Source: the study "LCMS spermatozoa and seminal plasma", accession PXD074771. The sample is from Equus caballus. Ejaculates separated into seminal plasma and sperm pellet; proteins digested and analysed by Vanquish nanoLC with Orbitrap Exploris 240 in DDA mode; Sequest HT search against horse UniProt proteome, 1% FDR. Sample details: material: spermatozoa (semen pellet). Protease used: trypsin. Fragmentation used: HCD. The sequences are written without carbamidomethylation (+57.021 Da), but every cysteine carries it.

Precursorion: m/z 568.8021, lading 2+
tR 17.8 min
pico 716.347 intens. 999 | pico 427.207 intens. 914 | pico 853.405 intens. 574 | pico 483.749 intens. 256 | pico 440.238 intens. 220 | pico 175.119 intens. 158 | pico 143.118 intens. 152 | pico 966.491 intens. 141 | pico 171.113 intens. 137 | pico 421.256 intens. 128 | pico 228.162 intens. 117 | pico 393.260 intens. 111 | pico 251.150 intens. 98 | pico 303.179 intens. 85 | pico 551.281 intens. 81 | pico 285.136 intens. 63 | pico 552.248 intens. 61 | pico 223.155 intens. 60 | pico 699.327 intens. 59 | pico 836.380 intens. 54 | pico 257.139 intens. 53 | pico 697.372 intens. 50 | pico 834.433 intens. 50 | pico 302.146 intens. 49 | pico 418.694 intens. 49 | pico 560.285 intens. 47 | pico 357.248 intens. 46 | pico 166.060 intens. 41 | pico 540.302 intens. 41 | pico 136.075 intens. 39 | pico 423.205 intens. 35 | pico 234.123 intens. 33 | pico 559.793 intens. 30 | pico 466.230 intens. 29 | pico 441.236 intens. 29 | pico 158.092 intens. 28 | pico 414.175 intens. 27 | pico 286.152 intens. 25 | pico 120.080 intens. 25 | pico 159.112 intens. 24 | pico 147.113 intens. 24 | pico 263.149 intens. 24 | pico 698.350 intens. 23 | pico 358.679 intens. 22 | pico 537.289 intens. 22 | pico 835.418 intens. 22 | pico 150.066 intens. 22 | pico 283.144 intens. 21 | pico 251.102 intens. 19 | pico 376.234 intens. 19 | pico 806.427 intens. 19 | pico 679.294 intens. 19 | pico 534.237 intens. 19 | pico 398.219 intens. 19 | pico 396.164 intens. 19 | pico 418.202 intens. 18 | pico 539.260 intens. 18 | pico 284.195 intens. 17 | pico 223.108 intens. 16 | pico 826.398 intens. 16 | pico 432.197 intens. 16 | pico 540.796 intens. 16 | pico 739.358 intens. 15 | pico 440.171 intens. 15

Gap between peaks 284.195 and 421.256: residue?
That is a gap of 137.061, so it matches histidine (H) (residue mass 137.059).

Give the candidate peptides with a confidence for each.
GLLHFEHQR (99%)

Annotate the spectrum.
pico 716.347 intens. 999 y5 | pico 427.207 intens. 914 y6(2+) | pico 853.405 intens. 574 y6 | pico 483.749 intens. 256 y7(2+) | pico 440.238 intens. 220 y3 | pico 175.119 intens. 158 y1 | pico 143.118 intens. 152 a2 | pico 966.491 intens. 141 y7 | pico 171.113 intens. 137 b2 | pico 421.256 intens. 128 b4 | pico 228.162 intens. 117 ? | pico 393.260 intens. 111 a4 | pico 251.150 intens. 98 int. LH | pico 303.179 intens. 85 y2 | pico 551.281 intens. 81 ? | pico 285.136 intens. 63 int. HF | pico 552.248 intens. 61 y4-NH3 | pico 223.155 intens. 60 int. LH-CO | pico 699.327 intens. 59 y5-NH3 | pico 836.380 intens. 54 y6-NH3 | pico 257.139 intens. 53 int. HF-CO | pico 697.372 intens. 50 b6 | pico 834.433 intens. 50 b7 | pico 302.146 intens. 49 ? | pico 418.694 intens. 49 y6-NH3(2+) | pico 560.285 intens. 47 parent-NH3(2+) | pico 357.248 intens. 46 ? | pico 166.060 intens. 41 ? | pico 540.302 intens. 41 ? | pico 136.075 intens. 39 ? | pico 423.205 intens. 35 y3-NH3 | pico 234.123 intens. 33 ? | pico 559.793 intens. 30 parent-H2O(2+) | pico 466.230 intens. 29 ? | pico 441.236 intens. 29 ? | pico 158.092 intens. 28 y1-NH3 | pico 414.175 intens. 27 int. HFE | pico 286.152 intens. 25 y2-NH3 | pico 120.080 intens. 25 immonium F | pico 159.112 intens. 24 ? | pico 147.113 intens. 24 ? | pico 263.149 intens. 24 ? | pico 698.350 intens. 23 ? | pico 358.679 intens. 22 y5(2+) | pico 537.289 intens. 22 ? | pico 835.418 intens. 22 ? | pico 150.066 intens. 22 ? | pico 283.144 intens. 21 ? | pico 251.102 intens. 19 ? | pico 376.234 intens. 19 ? | pico 806.427 intens. 19 a7 | pico 679.294 intens. 19 ? | pico 534.237 intens. 19 ? | pico 398.219 intens. 19 int. LHF | pico 396.164 intens. 19 int. HFE-H2O | pico 418.202 intens. 18 y6-H2O(2+) | pico 539.260 intens. 18 ? | pico 284.195 intens. 17 b3 | pico 223.108 intens. 16 ? | pico 826.398 intens. 16 ? | pico 432.197 intens. 16 ? | pico 540.796 intens. 16 ? | pico 739.358 intens. 15 ? | pico 440.171 intens. 15 ?

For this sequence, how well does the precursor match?
With a calculated m/z of 568.8016, the error comes to +0.9 ppm.

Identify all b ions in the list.
b2, b3, b4, b6 and b7.